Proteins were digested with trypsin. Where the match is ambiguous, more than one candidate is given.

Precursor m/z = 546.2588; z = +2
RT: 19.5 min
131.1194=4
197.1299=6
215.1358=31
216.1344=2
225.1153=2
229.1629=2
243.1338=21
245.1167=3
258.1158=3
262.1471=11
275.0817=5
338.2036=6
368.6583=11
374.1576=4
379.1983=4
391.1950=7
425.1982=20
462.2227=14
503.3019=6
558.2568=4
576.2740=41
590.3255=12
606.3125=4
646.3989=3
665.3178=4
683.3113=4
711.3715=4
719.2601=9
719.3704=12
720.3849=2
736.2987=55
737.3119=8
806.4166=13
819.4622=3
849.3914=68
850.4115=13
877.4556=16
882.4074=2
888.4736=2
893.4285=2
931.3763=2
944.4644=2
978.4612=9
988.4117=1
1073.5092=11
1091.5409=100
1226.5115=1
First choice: EILC[Carbamidomethyl]NAESR [near certain]
Molecular formula: C43H74N14O17S | Precursor error: -4.3 ppm | Intensity explained: 54% | Cleavages seen: 6 of 8 | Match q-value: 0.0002 | Precursor neutral mass: 1090.503 Da | Stretches of unproven order: E1-I2, S8-R9
Annotated peaks:
ion	m/z
a2	215.1358
b2	243.1338
y2	262.1471
int C[Carbamidomethyl]N	275.0817
b3-H2O	338.2036
y6++	368.6583
y3	391.1950
y7++	425.1982
y4	462.2227
y5-H2O	558.2568
y5	576.2740
b6-H2O	683.3113
y6	736.2987
y6 13C	737.3119
y7	849.3914
y8-H2O	944.4644